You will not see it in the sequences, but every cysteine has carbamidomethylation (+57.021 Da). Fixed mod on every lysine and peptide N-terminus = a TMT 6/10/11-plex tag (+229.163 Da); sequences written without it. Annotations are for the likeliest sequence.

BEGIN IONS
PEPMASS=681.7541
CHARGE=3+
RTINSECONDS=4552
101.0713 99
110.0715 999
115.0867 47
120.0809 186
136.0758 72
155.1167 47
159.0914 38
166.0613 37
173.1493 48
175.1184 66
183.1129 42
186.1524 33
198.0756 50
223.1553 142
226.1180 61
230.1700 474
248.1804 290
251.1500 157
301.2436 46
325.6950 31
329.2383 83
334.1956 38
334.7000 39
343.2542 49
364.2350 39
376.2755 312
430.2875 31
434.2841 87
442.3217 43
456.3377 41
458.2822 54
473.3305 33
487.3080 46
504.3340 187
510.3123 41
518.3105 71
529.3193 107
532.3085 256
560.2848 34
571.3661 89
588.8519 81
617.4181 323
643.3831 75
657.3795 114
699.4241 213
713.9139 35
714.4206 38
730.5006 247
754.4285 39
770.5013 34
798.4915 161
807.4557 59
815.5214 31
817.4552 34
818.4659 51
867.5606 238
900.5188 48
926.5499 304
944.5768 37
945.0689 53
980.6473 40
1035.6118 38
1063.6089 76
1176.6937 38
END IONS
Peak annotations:
mz,ion
376.28,y1 +K
504.33,y2 +Q
617.42,y3 +L
730.50,y4 +L
867.56,y5 +H
434.28,y5^2
980.65,y6 +I
329.24,b1 +V
442.32,b2 +L
571.37,b3 +E
699.42,b4 +Q
798.49,b5 +V
926.55,b6 +Q
1063.61,b7 +H
532.31,b7^2
1176.69,b8 +I
588.85,b8^2
657.38,b9^2 +H
487.31,y2-NH3
301.24,a1
770.50,a5
1035.61,a7
223.16,int(HI-CO)
251.15,int(HI)
364.24,int(IHL)
101.07,immonium Q
110.07,immonium H
230.17,tag ion
Shortlist:
#1 VLEQVQHIHLLQK 0.99
PTMs: only the fixed ones | Chemical formula: C88[13C]8H161N23[15N]2O23 | Error: -0.1 ppm | Bond coverage: 12 of 12 | Taxon: Canis lupus | Observed mass: 2042.240 Da | Residues whose order the peaks leave open: none

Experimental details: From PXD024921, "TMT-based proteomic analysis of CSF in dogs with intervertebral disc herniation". The sample was obtained from Canis lupus familiaris. Sample conditions: material: cerebrospinal fluid; multiplexed groups: intervertebral disc herniation and healthy control, with pooled internal standard. enzyme=trypsin. The mass spectrometer was Q Exactive Plus.